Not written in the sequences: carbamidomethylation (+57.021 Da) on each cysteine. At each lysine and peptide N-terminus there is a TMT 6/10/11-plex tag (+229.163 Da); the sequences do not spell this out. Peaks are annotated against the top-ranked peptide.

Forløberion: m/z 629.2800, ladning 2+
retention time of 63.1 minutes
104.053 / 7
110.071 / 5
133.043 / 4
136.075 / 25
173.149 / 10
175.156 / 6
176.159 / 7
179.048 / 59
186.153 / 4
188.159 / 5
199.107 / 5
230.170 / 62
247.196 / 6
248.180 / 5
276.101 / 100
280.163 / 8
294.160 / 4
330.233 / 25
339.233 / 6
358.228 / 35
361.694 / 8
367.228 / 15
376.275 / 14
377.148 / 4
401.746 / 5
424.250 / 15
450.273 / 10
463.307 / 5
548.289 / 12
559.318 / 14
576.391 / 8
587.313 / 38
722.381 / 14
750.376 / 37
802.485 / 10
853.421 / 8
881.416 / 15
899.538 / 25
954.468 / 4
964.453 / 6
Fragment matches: 104.05 Imm-M; 110.07 Imm-H; 133.04 Imm-C(cam); 136.08 Imm-Y; 179.05 y1; 199.11 TP internal; 230.17 intact tag; 276.10 y2; 339.23 a1; 367.23 b1; 377.15 y3; 424.25 b2; 559.32 a3; 587.31 b3; 722.38 a4; 750.38 b4; 853.42 a5; 881.42 b5; 964.45 b6-H2O
Interpretation: HGYYMTPC (almost certain, 99%)
PTMs: only the fixed ones
Calculated mass: 1256.5521 Da
Mass error: -5.3 ppm
Source protein: 4-trimethylaminobutyraldehyde dehydrogenase (Aldh9a1, Q9JLJ2)
Residues: 369-376
Precursor neutral mass: 1256.545 Da
Peptide ends: one end was not made by the enzyme
Order not fixed by the main ion series: none

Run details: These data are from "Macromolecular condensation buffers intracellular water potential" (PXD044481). Sample organism: Mus musculus. Lysis in urea, Lys-C/trypsin digestion, TMT10plex labelling, pooled, basic pH reverse-phase fractionation into 18 fractions, nanoLC-MS/MS on Q Exactive Plus, data-dependent acquisition. Recorded for this sample: material: primary lung fibroblasts; tmt channels: control, hypoosmotic, hyperosmotic, low temperature, high temperature (duplicates) mixed in one run. Digestion enzyme: trypsin. Fragmentation: HCD.